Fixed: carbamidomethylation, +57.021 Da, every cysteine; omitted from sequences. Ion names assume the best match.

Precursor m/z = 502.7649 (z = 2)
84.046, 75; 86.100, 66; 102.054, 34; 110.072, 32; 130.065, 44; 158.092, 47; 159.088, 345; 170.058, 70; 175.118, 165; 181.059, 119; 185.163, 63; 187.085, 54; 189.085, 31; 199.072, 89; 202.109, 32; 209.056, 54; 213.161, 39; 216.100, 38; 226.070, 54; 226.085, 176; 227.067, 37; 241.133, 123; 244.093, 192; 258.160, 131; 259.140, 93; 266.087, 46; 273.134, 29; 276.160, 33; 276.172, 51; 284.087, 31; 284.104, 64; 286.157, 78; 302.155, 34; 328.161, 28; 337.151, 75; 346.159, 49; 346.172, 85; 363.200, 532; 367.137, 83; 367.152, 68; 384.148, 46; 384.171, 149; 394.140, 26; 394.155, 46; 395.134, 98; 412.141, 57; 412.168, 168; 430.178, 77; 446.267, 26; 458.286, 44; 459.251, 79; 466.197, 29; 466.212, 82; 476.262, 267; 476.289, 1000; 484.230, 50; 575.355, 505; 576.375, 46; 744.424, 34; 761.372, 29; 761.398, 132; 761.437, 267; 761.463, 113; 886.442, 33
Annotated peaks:
84.046 immonium E-H2O
86.100 immonium L/I
102.054 a1
158.092 y1-NH3
175.118 y1
185.163 int VI-CO
189.085 int ST
213.161 int VI
216.100 a2
226.085 b2-H2O
227.067 b2-NH3
244.093 b2
258.160 y2-H2O
259.140 y2-NH3
276.172 y2
286.157 int WV
346.172 y3-NH3
363.200 y3
412.168 b3-H2O
430.178 b3
458.286 y4-H2O
459.251 y4-NH3
476.289 y4
575.355 y5
744.424 y6-NH3
761.437 y6
Candidates, best first:
#1 ENWVISTR	secure
Chemical formula: C44H69N13O14; Precursor error: +6.5 ppm; Bonds covered: 6 of 7; Order taken from the database: E1-N2

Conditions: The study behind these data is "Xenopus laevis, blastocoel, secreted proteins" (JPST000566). In terms of species, the sample is from Xenopus laevis. Proteome analysis of blastocoel fluid from Xenopus laevis embryos to identify secreted proteins, using sensitive nanoLC-MS/MS with miniaturized spray columns. The proteins underwent trypsin digestion.